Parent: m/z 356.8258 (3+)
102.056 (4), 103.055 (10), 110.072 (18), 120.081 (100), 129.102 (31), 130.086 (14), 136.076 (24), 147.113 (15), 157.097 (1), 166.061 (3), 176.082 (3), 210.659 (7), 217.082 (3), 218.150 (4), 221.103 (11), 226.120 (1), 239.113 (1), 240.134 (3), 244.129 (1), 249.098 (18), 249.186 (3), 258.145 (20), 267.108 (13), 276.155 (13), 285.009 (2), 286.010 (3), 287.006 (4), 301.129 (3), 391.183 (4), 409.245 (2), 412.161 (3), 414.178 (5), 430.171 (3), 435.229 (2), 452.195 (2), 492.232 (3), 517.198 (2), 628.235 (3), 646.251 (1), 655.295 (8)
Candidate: FEHYTDEK 99%
Modified residues: none | Chemical formula: C48H65N11O17 | Calculated mass: 1067.4560 Da | Error: -0.4 ppm | Explained intensity: 82% | Cleavages seen: 5 of 7 | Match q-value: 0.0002 | Species: Bacillus subtilis | Order taken from the database: F1-H3
Fragment matches:
147.113 → y1+
276.155 → y2+
391.183 → y3+
492.232 → y4+
655.295 → y5+
414.178 → b3+
129.102 → y1-H2O+
130.086 → y1-NH3+
258.145 → y2-H2O+
452.195 → y7-H2O++
217.082 → internal TD
239.113 → internal EH-CO
249.098 → internal EH-H2O
267.108 → internal EH
301.129 → internal HY
412.161 → internal EHY-H2O
430.171 → internal EHY
102.056 → imm. E
110.072 → imm. H
120.081 → imm. F
136.076 → imm. Y

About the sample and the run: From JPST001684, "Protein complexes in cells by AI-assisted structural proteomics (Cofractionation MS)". Sample species: Bacillus subtilis subsp. subtilis str. 168. Experimental condition: strain: 168. Proteins were cut into peptides with trypsin. The peptides were measured on Q Exactive.